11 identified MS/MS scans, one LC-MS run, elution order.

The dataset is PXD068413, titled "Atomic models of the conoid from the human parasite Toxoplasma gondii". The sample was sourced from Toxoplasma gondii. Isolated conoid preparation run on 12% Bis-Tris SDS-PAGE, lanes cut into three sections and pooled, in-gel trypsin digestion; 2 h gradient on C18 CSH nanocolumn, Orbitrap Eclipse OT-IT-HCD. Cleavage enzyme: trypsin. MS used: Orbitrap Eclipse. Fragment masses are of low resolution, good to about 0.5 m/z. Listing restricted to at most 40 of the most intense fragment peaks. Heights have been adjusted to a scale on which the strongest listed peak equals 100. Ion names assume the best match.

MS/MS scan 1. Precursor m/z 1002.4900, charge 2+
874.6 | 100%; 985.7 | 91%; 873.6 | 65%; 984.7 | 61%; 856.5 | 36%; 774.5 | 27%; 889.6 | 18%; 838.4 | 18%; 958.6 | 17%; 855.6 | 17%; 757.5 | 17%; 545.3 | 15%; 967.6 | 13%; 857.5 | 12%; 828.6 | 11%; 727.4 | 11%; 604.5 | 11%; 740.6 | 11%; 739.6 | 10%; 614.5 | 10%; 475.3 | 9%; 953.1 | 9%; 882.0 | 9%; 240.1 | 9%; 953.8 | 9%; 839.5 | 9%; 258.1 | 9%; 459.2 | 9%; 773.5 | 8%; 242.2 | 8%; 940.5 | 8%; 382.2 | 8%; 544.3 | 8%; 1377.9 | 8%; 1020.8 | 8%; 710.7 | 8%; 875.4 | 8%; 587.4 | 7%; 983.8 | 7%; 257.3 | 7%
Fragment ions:
b3: 242.2
y2-H2O: 258.1
y6-H2O: 773.5
b9-NH3: 838.4
b9-NH3 isotope: 839.5
b9: 855.6
y15 2+: 882.0
y17 2+: 953.1
b10-NH3: 967.6
b10: 984.7
y8: 1020.8
y11: 1377.9
Rank 1: VAAAGEQEVEKTEEEKEK, 90%
PTMs: none
Explained intensity: 24%

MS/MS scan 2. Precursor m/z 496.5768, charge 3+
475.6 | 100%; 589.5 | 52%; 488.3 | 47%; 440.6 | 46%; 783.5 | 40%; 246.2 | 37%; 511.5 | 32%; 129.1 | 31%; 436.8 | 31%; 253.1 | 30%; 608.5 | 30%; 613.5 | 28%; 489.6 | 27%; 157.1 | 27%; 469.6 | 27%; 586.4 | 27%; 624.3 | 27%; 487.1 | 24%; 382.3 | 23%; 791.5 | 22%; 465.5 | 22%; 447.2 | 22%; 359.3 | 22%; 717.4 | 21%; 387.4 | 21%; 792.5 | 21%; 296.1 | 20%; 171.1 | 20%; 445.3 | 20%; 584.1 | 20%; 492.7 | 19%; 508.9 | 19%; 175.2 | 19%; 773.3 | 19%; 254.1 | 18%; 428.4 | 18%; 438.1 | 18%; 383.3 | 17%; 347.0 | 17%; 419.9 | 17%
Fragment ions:
y1: 175.2
y2: 246.2
b2: 253.1
y3: 359.3
b3: 382.3
y4: 488.3
y8 2+: 489.6
y5: 589.5
b5: 624.3
y6: 717.4
Rank 1: DHEELM(ox)KTELAR, 99%
PTMs: oxidation on M6
Explained intensity: 28%

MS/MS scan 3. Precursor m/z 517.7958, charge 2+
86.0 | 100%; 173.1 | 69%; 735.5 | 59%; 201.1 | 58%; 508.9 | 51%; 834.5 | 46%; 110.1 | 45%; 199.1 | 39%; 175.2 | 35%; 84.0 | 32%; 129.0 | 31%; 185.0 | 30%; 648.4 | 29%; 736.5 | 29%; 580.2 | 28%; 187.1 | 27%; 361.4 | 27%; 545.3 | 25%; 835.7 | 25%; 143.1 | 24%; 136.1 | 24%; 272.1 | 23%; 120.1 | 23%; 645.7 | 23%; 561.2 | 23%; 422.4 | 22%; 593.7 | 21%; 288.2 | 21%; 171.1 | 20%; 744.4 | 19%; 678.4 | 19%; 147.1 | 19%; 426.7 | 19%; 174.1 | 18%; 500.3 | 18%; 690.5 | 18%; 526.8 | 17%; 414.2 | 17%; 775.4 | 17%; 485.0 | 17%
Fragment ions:
imm L/I: 86.0
a2: 173.1
y1: 175.2
b2: 201.1
a3: 272.1
y3: 361.4
precursor-H2O 2+: 508.9
b6 or y5: 561.2
y6: 648.4
y7: 735.5
y7 isotope: 736.5
y8: 834.5
y8 isotope: 835.7
Rank 1: SLVSSSLVSR, 99%
PTMs: none
Explained intensity: 48%

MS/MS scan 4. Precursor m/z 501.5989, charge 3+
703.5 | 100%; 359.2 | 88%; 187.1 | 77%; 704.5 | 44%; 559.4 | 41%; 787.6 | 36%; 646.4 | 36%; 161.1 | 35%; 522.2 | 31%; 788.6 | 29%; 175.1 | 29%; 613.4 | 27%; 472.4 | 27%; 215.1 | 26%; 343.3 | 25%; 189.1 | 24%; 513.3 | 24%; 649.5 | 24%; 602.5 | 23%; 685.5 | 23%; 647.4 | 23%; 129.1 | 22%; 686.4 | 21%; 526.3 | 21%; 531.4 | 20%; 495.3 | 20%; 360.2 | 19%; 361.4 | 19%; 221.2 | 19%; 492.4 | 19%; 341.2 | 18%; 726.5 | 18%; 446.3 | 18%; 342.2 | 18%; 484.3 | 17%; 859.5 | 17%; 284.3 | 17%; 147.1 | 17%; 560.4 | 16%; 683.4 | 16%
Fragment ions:
a2: 161.1
y1: 175.1
b2: 189.1
b4: 343.3
y3: 359.2
y3 isotope: 360.2
y4: 472.4
b6-H2O: 513.3
b6: 531.4
y5: 559.4
y5 isotope: 560.4
y6: 646.4
b8-H2O: 683.4
y7-H2O: 685.5
y7: 703.5
y7 isotope: 704.5
y9: 859.5
Rank 1: TSPGTSLGVGSSLPSR, 99%
PTMs: none
Explained intensity: 51%

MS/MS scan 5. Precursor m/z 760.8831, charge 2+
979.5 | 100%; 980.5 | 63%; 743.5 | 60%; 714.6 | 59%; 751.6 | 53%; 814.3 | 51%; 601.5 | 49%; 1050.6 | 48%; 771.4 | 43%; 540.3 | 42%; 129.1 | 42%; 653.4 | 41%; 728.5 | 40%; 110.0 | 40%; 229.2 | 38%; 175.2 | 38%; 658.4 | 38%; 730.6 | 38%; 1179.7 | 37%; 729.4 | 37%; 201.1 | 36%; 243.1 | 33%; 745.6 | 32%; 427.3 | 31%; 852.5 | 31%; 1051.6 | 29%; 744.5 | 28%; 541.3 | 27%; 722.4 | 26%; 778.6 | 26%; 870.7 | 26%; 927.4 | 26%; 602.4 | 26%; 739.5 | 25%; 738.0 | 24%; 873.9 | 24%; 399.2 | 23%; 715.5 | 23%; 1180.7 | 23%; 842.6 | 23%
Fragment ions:
y1: 175.2
a2: 201.1
b2: 229.2
y5: 653.4
b7-H2O: 722.4
precursor-H2O 2+: 751.6
y8: 979.5
y8 isotope: 980.5
y9: 1050.6
y9 isotope: 1051.6
y10: 1179.7
y10 isotope: 1180.7
Rank 1: EVLEAPTQFTTER, 99%
PTMs: none
Explained intensity: 36%

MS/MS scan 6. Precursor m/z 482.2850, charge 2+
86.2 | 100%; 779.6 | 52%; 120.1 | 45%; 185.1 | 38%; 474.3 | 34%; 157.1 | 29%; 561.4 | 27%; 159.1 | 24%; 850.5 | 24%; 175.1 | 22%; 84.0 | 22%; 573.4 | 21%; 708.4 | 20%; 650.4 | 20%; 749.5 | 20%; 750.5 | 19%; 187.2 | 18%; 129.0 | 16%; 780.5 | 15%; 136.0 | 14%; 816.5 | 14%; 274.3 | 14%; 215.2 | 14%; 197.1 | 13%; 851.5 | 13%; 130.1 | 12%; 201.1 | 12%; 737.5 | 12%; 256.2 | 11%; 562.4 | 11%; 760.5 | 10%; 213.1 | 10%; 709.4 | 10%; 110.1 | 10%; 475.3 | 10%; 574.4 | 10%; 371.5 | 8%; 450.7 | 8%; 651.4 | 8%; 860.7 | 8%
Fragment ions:
imm F: 120.1
y1-H2O or a2: 157.1
y1: 175.1
b2: 185.1
b3: 256.2
y2: 274.3
y4: 474.3
y4 isotope: 475.3
y5: 561.4
y5 isotope: 562.4
y6: 708.4
y6 isotope: 709.4
y7: 779.6
y7 isotope: 780.5
y8: 850.5
y8 isotope: 851.5
Rank 1: LAAFSSLVR, 99%
PTMs: none
Explained intensity: 47%

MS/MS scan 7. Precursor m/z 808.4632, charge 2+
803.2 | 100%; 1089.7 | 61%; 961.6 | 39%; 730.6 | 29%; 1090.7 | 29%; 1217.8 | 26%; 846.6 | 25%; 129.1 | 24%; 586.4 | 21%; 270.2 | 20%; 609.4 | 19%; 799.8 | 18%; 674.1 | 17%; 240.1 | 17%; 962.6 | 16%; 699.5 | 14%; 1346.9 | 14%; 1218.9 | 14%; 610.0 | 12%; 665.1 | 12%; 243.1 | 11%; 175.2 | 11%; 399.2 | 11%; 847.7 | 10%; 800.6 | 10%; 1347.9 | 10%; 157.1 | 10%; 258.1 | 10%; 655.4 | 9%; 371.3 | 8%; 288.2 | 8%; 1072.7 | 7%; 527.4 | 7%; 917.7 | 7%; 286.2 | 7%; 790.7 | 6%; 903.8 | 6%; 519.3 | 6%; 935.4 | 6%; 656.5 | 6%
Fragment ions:
a2: 129.1
b2: 157.1
y1: 175.2
b3: 270.2
y2: 288.2
a4: 371.3
b4: 399.2
b5: 527.4
y5: 586.4
y10 2+: 609.4
b6: 655.4
b12 2+ or y11-H2O 2+: 665.1
y11 2+: 674.1
y6: 699.5
y12 2+: 730.6
precursor-H2O 2+: 799.8
y7: 846.6
y7 isotope: 847.7
b8: 917.7
y8: 961.6
y8 isotope: 962.6
y9-NH3: 1072.7
y9: 1089.7
y9 isotope: 1090.7
y10: 1217.8
y10 isotope: 1218.9
y11: 1346.9
y11 isotope: 1347.9
Rank 1: GVIEKQDFLAQVLR, 99%
PTMs: none
Explained intensity: 71%

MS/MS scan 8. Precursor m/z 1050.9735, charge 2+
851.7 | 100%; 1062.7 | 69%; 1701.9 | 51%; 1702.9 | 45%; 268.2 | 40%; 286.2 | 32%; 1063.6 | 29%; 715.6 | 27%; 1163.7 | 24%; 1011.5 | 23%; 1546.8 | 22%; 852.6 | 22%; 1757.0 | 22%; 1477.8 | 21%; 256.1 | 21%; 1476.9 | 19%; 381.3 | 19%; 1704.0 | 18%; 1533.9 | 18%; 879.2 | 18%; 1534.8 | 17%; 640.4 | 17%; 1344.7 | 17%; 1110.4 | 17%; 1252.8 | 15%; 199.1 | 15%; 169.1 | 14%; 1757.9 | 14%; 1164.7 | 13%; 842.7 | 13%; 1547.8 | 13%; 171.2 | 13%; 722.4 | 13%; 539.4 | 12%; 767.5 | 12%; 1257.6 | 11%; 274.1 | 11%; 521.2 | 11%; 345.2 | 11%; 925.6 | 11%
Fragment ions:
b3-H2O: 256.1
b3: 274.1
y2-H2O: 286.2
b4: 345.2
y6: 722.4
y16 2+: 879.2
y9: 1011.5
y11: 1257.6
y12: 1344.7
y14: 1546.8
y14 isotope: 1547.8
y16: 1757.0
y16 isotope: 1757.9
Rank 1: DSAAPLSDSFVSSDSSFPER, 90%
PTMs: none
Explained intensity: 25%

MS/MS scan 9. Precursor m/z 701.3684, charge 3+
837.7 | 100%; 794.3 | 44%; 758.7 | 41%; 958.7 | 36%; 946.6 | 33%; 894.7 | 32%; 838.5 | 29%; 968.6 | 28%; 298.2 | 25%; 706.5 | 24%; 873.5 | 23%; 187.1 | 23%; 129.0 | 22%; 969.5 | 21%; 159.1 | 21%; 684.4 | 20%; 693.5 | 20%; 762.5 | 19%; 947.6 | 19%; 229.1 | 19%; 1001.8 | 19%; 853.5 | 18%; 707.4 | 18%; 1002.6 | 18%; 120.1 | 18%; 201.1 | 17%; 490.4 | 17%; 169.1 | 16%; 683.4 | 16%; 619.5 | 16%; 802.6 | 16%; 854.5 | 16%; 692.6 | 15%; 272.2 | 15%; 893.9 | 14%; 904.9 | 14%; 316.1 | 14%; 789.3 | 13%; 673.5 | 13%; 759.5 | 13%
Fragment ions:
a2: 159.1
b2-H2O: 169.1
b2: 187.1
b3-H2O: 298.2
b3: 316.1
y5: 673.5
b13-H2O 2+: 706.5
y12 2+: 758.7
y13 2+: 794.3
y6: 802.6
y14 2+: 837.7
y7: 873.5
y15 2+: 893.9
y16 2+: 958.7
y8-H2O: 968.6
y8-H2O isotope: 969.5
y17 2+: 1001.8
Rank 1: VSEISALQC(cam)QLAEELRQK, 99%
PTMs: carbamidomethylation on C9
Explained intensity: 52%

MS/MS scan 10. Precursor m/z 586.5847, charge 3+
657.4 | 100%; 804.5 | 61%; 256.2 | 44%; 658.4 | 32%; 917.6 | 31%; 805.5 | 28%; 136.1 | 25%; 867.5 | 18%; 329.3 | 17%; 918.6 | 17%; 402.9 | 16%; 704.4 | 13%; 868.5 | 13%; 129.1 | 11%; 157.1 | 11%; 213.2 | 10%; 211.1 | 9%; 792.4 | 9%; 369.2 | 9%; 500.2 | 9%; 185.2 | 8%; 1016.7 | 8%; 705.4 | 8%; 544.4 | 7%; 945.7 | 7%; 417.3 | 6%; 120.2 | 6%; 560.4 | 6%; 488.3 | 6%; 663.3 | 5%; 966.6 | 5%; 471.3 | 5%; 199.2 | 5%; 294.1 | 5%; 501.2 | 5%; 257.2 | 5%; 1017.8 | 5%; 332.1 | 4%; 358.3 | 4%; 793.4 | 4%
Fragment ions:
imm F: 120.2
y1-H2O: 129.1
imm Y: 136.1
b2-H2O: 199.2
y2: 294.1
b3: 332.1
b5: 500.2
y4: 544.4
b6: 663.3
y5: 704.4
y5 isotope: 705.4
b7: 792.4
b7 isotope: 793.4
y6: 867.5
y6 isotope: 868.5
y7: 966.6
Rank 1: TDDPAYEVYC(cam)SYFK, 99%
PTMs: carbamidomethylation on C10
Explained intensity: 25%

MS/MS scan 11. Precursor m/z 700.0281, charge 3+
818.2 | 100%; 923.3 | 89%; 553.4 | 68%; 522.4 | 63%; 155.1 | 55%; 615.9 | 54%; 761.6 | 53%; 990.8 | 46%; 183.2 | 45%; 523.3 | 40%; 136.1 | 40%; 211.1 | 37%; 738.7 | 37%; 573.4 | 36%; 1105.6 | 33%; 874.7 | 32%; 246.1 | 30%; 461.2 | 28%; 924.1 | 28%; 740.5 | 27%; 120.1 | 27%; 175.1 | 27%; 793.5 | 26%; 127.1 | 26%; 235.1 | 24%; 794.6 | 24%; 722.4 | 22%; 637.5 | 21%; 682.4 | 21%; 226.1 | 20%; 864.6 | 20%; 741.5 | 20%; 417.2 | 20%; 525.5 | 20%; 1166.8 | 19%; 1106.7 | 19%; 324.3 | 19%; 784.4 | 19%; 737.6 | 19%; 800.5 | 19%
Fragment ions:
imm F: 120.1
a2: 127.1
b2: 155.1
y1: 175.1
a3: 226.1
y7 2+: 461.2
y4: 522.4
y9 2+: 553.4
y16 3+: 615.9
y5: 637.5
b14-H2O 2+: 722.4
y13 2+: 761.6
y6: 784.4
y14 2+: 818.2
y15 2+: 874.7
y16 2+: 923.3
y9: 1105.6
y9 isotope: 1106.7
Rank 1: GPVPLLSDVDPSHFDPLHR, 99%
PTMs: none
Explained intensity: 55%